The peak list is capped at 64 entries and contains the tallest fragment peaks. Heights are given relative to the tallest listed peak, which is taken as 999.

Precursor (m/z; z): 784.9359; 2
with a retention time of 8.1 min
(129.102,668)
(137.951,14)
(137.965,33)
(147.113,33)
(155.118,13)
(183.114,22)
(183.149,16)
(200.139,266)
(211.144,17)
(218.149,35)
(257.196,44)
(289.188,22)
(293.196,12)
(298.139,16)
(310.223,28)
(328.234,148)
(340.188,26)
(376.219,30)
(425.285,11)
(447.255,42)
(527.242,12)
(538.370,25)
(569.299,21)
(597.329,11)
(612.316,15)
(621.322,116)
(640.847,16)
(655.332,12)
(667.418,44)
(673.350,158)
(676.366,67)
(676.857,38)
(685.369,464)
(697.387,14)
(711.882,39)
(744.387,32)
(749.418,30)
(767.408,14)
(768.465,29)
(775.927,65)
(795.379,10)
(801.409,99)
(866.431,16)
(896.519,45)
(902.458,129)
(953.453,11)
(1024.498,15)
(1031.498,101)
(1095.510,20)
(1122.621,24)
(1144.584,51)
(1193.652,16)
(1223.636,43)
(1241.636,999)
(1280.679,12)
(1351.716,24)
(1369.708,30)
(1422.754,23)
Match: AKKPLETGAPEASAAK
Probability correct: 99%
Calculated mass: 1567.8570 Da; Mass error: +0.2 ppm; Explained intensity: 95%; Bond coverage: 14 of 15; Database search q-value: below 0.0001; Species: Akkermansia muciniphila; Neutral mass: 1567.857 Da; Residues the ladder does not order: P10-E11
Annotated peaks:
- 129.10: y(1)-H2O+
- 147.11: y(1)+
- 183.11: b(2)-NH3+
- 183.15: int. PL-CO
- 200.14: b(2)+
- 211.14: int. PL
- 218.15: y(2)+
- 257.20: int. KK
- 289.19: y(3)+
- 298.14: int. APE
- 310.22: b(3)-H2O+
- 328.23: b(3)+
- 340.19: int. PLE
- 376.22: y(4)+
- 425.29: b(4)+
- 447.26: y(5)+
- 527.24: int. PEASAA
- 538.37: b(5)+
- 597.33: b(12)++
- 612.32: y(13)-H2O++
- 621.32: y(13)++
- 640.85: b(13)++
- 667.42: b(6)+
- 673.35: y(7)+
- 676.37: b(14)++
- 676.86: y(14)-NH3++
- 685.37: y(14)++
- 711.88: b(15)++
- 744.39: y(8)+
- 749.42: y(15)++
- 768.47: b(7)+
- 775.93: prec-H2O++
- 801.41: y(9)+
- 896.52: b(9)+
- 902.46: y(10)+
- 1031.50: y(11)+
- 1122.62: b(11)+
- 1144.58: y(12)+
- 1193.65: b(12)+
- 1223.64: y(13)-H2O+
- 1241.64: y(13)+
- 1280.68: b(13)+
- 1351.72: b(14)+
- 1422.75: b(15)+

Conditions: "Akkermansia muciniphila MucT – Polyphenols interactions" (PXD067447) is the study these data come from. Sample species: Akkermansia muciniphila ATCC BAA-835. Sample details: strain: MucT (ATCC BAA-835); material: cells; medium: basal medium; treatment: vehicle control; time: 12 h. The peptides result from digestion with trypsin. Acquisition details: instrument Orbitrap Exploris 480, fragmentation HCD.